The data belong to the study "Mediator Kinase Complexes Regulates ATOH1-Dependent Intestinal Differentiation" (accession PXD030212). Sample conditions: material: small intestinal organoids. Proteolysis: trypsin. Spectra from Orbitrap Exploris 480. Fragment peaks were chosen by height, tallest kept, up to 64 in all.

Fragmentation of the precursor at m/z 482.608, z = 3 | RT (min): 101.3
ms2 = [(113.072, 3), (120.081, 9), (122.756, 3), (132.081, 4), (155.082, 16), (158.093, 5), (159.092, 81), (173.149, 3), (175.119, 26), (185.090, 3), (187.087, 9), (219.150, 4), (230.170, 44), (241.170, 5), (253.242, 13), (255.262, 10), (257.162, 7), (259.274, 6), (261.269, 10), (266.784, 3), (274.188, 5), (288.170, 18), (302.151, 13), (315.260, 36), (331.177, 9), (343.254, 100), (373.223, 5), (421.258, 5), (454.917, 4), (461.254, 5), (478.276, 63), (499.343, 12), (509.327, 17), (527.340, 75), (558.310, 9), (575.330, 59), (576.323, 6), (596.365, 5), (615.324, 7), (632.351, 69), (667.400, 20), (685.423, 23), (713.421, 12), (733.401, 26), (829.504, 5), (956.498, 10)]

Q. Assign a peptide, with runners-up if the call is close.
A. (+229.16)-IPSWTGPGFVR
Conf.: 99%

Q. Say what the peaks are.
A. 175.119 is y(1), 274.188 is y(2), 421.258 is y(3), 478.276 is y(4), 575.330 is y(5), 288.170 is y(5)++, 632.351 is y(6), 733.401 is y(7), 343.254 is b(1), 527.340 is b(3), 713.421 is b(4), 158.093 is y(1)-NH3, 257.162 is y(2)-NH3, 461.254 is y(4)-NH3, 558.310 is y(5)-NH3, 615.324 is y(6)-NH3, 509.327 is b(3)-H2O, 315.260 is a(1), 499.343 is a(3), 685.423 is a(4), 155.082 is GP internal, 185.090 is PS internal, 302.151 is PGF internal, 120.081 is F immonium, 159.092 is W immonium, 230.170 is tag ion

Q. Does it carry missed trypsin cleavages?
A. No site was missed.

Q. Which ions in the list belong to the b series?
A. b1, b3 and b4.